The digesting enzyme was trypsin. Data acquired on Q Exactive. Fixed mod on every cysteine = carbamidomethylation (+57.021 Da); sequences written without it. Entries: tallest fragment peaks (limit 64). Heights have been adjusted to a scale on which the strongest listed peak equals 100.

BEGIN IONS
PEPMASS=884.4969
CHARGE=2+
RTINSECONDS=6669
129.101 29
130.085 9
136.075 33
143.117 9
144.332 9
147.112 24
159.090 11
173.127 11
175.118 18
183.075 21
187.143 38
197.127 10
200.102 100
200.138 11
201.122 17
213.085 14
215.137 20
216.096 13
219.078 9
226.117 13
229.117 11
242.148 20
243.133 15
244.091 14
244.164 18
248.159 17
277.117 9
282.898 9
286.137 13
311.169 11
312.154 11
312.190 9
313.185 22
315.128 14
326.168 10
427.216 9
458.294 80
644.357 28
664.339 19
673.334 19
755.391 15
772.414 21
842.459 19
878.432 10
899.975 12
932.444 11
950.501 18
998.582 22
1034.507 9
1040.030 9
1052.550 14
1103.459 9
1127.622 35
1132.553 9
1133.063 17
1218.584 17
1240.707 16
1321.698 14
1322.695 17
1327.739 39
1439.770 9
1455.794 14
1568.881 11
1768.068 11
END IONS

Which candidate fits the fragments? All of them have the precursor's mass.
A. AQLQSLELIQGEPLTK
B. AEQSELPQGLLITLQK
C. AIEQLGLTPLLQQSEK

A, namely AQLQSLELIQGEPLTK.

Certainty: near certain
Marked peaks:
- 147.112: y1
- 248.159: y2
- 458.294: y4
- 644.357: y6
- 772.414: y7
- 998.582: y9
- 1127.622: y10
- 1240.707: y11
- 1327.739: y12
- 1455.794: y13
- 1568.881: y14
- 200.102: b2
- 313.185: b3
- 129.101: y1-H2O
- 130.085: y1-NH3
- 755.391: y7-NH3
- 183.075: b2-NH3
- 173.127: int SL-CO
- 187.143: int LT-CO
- 197.127: int LT-H2O
- 201.122: int SL
- 215.137: int LT
- 216.096: int QS
- 242.148: int QL
- 243.133: int LE
- 312.190: int PLT
- 315.128: int QGE